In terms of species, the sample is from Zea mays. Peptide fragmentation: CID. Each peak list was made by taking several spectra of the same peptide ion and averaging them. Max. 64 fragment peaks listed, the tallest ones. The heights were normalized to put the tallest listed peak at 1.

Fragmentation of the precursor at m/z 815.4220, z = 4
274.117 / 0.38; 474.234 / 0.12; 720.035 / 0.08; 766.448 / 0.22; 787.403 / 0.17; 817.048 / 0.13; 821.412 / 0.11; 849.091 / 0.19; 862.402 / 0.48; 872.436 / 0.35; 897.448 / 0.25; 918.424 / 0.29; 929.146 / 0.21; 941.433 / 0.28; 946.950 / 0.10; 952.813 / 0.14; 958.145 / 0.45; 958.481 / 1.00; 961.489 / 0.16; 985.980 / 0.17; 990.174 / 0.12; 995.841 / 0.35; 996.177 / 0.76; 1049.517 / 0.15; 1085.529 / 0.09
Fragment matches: 274.12 is b2, 474.23 is b4, 766.45 is y6, 872.44 is y22+++, 929.15 is y24+++, 958.15 is y25+++, 958.48 is y25+++ iso1, 995.84 is y26+++, 996.18 is y26+++ iso1
Top hit: LC(cam)LSGIASSPHAQVHFWC(cam)LQSLHDLLLR (tentative)